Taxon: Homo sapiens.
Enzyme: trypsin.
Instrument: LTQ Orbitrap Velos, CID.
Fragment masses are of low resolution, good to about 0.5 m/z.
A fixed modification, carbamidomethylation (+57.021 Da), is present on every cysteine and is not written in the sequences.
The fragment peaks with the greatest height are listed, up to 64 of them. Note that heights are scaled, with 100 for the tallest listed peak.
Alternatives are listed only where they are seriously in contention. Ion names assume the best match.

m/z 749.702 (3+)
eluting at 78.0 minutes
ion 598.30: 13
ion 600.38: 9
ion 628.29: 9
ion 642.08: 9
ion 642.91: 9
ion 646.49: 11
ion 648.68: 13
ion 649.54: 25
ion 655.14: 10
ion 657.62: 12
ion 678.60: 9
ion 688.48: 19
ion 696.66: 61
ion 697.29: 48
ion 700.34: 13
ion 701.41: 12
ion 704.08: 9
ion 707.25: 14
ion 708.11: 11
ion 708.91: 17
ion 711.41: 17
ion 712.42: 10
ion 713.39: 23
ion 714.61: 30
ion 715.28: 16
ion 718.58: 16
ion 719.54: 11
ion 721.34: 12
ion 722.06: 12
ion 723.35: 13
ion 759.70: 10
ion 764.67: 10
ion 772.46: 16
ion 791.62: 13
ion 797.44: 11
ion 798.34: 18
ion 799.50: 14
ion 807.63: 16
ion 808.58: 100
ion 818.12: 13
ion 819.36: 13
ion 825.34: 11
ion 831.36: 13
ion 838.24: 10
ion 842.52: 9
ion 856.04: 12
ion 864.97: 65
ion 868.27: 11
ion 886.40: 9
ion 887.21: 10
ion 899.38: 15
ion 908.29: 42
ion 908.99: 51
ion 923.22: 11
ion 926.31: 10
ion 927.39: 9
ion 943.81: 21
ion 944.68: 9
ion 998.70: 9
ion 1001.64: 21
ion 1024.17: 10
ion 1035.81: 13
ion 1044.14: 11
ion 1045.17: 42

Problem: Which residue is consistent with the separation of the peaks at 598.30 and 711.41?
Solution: The step is 113.11; leucine or isoleucine (L/I) has residue mass 113.08 and matches it.

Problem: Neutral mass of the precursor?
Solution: 2246.084 Da, calculated as (m/z − 1.00728) × 3.

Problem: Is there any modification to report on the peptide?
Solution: Yes - a heavy SILAC label on R22.

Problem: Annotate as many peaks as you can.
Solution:
598.30 y5
711.41 y6
798.34 y7
721.34 y13(2+)
808.58 y15(2+)
864.97 y16(2+)
908.29 y17(2+)
1001.64 y19(2+)
1045.17 y20(2+)
697.29 y20(3+)
825.34 b17(2+)

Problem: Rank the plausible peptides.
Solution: SASDASISSGTHGQYSILQTAR(+10.01) 99%